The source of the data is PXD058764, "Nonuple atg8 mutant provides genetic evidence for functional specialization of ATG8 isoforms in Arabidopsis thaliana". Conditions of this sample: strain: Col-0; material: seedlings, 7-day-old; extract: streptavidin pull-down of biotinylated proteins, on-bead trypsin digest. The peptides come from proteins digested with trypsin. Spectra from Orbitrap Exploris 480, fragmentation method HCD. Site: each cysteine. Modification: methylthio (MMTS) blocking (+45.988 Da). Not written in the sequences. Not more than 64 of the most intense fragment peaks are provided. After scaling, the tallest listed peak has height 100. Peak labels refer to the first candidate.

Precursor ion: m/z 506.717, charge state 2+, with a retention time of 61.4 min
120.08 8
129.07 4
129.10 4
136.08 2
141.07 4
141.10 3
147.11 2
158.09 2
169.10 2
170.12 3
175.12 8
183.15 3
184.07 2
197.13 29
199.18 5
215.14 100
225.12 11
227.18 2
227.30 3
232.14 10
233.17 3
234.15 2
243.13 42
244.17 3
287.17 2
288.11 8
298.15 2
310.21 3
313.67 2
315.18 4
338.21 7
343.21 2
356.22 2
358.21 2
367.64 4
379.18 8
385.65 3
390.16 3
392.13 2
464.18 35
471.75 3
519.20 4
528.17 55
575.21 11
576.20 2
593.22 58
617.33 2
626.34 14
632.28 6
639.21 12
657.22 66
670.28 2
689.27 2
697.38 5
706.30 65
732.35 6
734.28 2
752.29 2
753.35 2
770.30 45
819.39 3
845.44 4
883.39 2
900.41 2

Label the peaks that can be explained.
158.09: y1-NH3+, 175.12: y1+, 199.18: int. LL-CO, 215.14: a2+, 225.12: b2-H2O+, 227.18: int. LL, 232.14: y2+, 243.13: b2+, 315.18: y3-CH4SO+, 338.21: b3-H2O+, 356.22: b3+, 379.18: y3+, 385.65: y6++, 392.13: int. LEC, 464.18: y4-CH4SO+, 528.17: y4+, 593.22: y5-CH4SO+, 639.21: y5-H2O+, 657.22: y5+, 706.30: y6-CH4SO+, 752.29: y6-H2O+, 770.30: y6+, 819.39: y7-CH4SO+, 883.39: y7+

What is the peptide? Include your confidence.
ELLECM(ox)GR (prob. 99%)

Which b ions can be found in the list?
b2 and b3.

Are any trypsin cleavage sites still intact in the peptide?
No site was missed.

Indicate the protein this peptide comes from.
Acetyl-CoA carboxylase 1 (ACC1, Q38970), residues 2046 to 2053 (not unique: other genes encoding it, 8).